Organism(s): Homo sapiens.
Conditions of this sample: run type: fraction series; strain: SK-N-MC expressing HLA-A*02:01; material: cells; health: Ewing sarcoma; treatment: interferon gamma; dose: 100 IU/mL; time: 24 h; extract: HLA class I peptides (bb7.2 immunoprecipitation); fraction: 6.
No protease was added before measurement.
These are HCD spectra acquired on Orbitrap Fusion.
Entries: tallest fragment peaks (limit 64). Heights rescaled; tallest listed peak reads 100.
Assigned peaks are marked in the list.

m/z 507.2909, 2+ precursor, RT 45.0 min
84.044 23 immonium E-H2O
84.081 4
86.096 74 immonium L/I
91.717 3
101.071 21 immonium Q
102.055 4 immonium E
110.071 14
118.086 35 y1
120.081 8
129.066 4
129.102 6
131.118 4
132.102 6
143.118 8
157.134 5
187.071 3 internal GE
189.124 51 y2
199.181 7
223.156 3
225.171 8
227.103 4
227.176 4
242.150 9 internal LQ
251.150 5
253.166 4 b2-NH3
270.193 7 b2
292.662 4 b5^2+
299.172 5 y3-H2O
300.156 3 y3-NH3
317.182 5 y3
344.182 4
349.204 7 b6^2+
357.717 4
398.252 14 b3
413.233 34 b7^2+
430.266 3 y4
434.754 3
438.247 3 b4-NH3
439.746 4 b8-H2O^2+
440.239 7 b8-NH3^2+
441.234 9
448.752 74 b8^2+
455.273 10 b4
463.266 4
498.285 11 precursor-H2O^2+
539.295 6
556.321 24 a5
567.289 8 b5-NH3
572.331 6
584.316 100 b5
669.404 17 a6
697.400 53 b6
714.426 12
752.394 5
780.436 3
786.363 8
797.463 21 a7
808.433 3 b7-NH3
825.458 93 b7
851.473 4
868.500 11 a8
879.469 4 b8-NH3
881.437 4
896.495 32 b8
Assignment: RLQGELQAV
Assignment confidence: secure, 99%
Chemical formula: C43H76N14O14
Precursor error: +0.7 ppm
Species: Homo sapiens
Precursor neutral mass: 1012.567 Da
Stretches of unproven order: R1-L2